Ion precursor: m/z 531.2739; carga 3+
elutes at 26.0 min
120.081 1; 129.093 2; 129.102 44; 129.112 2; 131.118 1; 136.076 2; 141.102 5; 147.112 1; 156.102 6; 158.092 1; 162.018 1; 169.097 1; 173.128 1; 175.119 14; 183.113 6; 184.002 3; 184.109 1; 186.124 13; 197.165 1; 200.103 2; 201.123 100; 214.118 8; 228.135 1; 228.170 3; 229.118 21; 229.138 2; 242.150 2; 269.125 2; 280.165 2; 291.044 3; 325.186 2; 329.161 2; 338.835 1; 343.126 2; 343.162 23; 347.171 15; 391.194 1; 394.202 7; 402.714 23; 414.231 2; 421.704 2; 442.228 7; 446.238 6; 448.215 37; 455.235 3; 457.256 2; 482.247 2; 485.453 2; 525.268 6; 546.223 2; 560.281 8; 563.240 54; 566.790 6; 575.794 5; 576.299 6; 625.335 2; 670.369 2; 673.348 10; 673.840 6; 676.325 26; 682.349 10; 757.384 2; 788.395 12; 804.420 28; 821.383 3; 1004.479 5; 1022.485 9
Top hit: DINVKW[Dioxidation]KIDGSER
Estimated probability: 90%
Monoisotopic mass: 1590.8002 Da
Explained intensity: 81%
Backbone bonds with an ion: 10 of 12
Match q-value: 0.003
Neutral mass: 1590.800 Da
Explained peaks:
- y1, 175.119
- y3, 391.194
- y4, 448.215
- y5, 563.240
- y6, 676.325
- y7, 804.420
- y7^2, 402.714
- y8, 1022.485
- y9^2, 575.794
- y10^2, 625.335
- y11^2, 682.349
- y11^3, 455.235
- b2, 229.118
- b3, 343.162
- b4, 442.228
- b6, 788.395
- y1-NH3, 158.092
- y7-NH3^2, 394.202
- y8-H2O, 1004.479
- y9-H2O^2, 566.790
- y11-H2O^2, 673.348
- y11-NH3^2, 673.840
- a2, 201.123
- a4, 414.231
- p-H2O^3, 525.268
- int(NV-CO), 186.124
- int(NV), 214.118
- int(IN), 228.135
- int(VK), 228.170
- int(KW[Dioxidation]), 347.171
- int(VKW[Dioxidation]), 446.238
- int(NVKW[Dioxidation]), 560.281
- imm R, 129.112
- y9^2+i, 576.299

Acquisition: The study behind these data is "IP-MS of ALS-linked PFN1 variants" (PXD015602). The sample was prepared from Homo sapiens. Sample conditions: extract: immunoprecipitation of PFN1. The protease used was trypsin. Peptides were fragmented with HCD and the spectra were recorded on Q Exactive.